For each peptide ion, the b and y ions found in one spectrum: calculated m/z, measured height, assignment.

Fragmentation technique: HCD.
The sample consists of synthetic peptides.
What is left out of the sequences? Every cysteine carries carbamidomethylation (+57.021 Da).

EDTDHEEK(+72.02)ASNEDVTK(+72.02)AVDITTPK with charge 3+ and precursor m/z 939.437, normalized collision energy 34
147.113 : 30 "y1";
244.166 : 100 "y2";
245.077 : 16 "b2";
345.213 : 30 "y3";
446.261 : 19 "y4";
559.345 : 21 "y5";
598.210 : 14 "b5";
674.372 : 31 "y6";
727.253 : 14 "b6";
773.440 : 39 "y7";
844.477 : 56 "y8";
856.296 : 23 "b7";
1044.594 : 21 "y9";
1056.412 : 42 "b8";
1127.449 : 44 "b9";
1145.641 : 41 "y10";
1214.481 : 19 "b10"

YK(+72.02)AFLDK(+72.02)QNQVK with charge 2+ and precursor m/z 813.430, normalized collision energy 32
147.113 : 43 "y1";
246.181 : 2 "y2";
364.187 : 74 "b2";
374.240 : 1 "y3";
435.224 : 56 "b3";
488.283 : 26 "y4";
582.292 : 2 "b4";
616.341 : 12 "y5";
816.457 : 15 "y6";
931.484 : 27 "y7";
1044.568 : 33 "y8";
1191.637 : 47 "y9";
1262.674 : 100 "y10";
1462.790 : 4 "y11"

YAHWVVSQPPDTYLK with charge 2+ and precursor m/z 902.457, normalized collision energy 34
147.113 : 21 "y1";
260.197 : 9 "y2";
372.167 : 72 "b3";
423.260 : 5 "y3";
524.308 : 13 "y4";
558.246 : 31 "b4";
639.335 : 5 "y5";
657.314 : 23 "b5";
736.388 : 10 "y6";
756.383 : 12 "b6";
833.440 : 100 "y7";
843.415 : 4 "b7";
961.499 : 8 "y8";
971.473 : 14 "b8";
1048.531 : 16 "y9";
1147.599 : 23 "y10";
1246.668 : 25 "y11";
1432.747 : 15 "y12"

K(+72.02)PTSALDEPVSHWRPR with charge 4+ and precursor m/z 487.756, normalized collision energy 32
175.119 : 36 "y1";
272.172 : 8 "y2";
307.680 : 2 "y4^2";
345.526 : 37 "y8^3";
376.209 : 5 "y5^2";
399.224 : 7 "b3";
419.725 : 13 "y6^2";
426.883 : 1 "y10^3";
469.259 : 20 "y7^2";
486.256 : 9 "b4";
506.253 : 1 "b9^2";
517.267 : 3 "y13^3";
517.786 : 100 "y8^2";
555.787 : 2 "b10^2";
557.293 : 33 "b5";
582.307 : 27 "y9^2";
583.301 : 7 "y15^3";
614.352 : 3 "y4";
639.821 : 24 "y10^2";
670.377 : 9 "b6";
696.363 : 4 "y11^2";
731.881 : 1 "y12^2";
751.411 : 1 "y5";
785.404 : 13 "b7";
838.443 : 2 "y6";
874.447 : 2 "y15^2";
914.447 : 2 "b8"

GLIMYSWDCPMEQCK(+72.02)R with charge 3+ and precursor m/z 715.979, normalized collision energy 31
171.113 : 80 "b2";
175.119 : 100 "y1";
284.197 : 75 "b3";
375.235 : 11 "y2";
510.734 : 12 "y7^2";
578.301 : 11 "b5";
665.333 : 25 "b6";
792.367 : 7 "y5";
851.412 : 9 "b7";
986.409 : 5 "b15^2";
1295.518 : 12 "y9"

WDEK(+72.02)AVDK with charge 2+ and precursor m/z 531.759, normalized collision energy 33
147.113 : 35 "y1";
262.140 : 45 "y2";
302.114 : 10 "b2";
361.208 : 23 "y3";
431.156 : 9 "b3";
432.245 : 41 "y4";
631.272 : 1 "b4";
632.361 : 32 "y5";
761.404 : 50 "y6";
876.431 : 100 "y7"

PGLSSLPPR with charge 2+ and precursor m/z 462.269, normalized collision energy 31
155.081 : 100 "b2";
175.119 : 30 "y1";
241.658 : 1 "y4^2";
268.166 : 31 "b3";
272.172 : 13 "y2";
355.198 : 19 "b4";
369.224 : 61 "y3";
442.230 : 7 "b5";
482.309 : 22 "y4";
555.314 : 3 "b6";
569.341 : 39 "y5";
656.373 : 92 "y6";
769.457 : 31 "y7";
826.478 : 77 "y8"

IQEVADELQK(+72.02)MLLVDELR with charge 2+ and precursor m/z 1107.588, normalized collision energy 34
175.119 : 79 "y1";
242.150 : 100 "b2";
288.203 : 57 "y2";
371.193 : 84 "b3";
417.246 : 60 "y3";
470.261 : 10 "b4";
532.273 : 53 "y4";
631.341 : 37 "y5";
744.425 : 63 "y6";
857.509 : 45 "y7";
988.550 : 50 "y8";
1188.666 : 50 "y9";
1316.724 : 50 "y10";
1429.808 : 42 "y11";
1558.851 : 23 "y12";
1673.878 : 39 "y13";
1744.915 : 47 "y14";
1973.026 : 12 "y16"